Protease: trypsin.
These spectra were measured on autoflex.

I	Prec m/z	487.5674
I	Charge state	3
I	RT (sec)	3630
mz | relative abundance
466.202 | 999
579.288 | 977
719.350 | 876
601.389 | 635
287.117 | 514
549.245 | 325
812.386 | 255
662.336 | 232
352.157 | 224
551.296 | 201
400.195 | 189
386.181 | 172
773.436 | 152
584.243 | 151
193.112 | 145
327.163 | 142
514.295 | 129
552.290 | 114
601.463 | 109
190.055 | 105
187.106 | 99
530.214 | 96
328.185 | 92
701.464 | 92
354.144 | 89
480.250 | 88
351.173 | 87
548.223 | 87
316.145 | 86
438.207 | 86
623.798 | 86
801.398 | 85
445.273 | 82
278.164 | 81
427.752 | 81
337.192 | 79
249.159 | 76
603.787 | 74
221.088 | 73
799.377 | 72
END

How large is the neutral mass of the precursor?
Computed: 1459.680 Da. Method: (m/z − 1.00728) × 3.

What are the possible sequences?
DVHNIYGLYVHM (prob. 99%)

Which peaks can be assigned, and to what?
* 287.117 = y2
* 386.181 = y3
* 549.245 = y4
* 662.336 = y5
* 719.350 = y6
* 623.798 = y10^2
* 352.157 = b3
* 466.202 = b4
* 579.288 = b5
* 799.377 = b7
* 400.195 = b7^2
* 187.106 = a2
* 438.207 = a4
* 351.173 = int. VHN

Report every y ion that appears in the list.
y2, y3, y4, y5, y6 and y10.

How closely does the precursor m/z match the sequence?
Theoretical m/z = 487.5712, thus error = -7.8 ppm.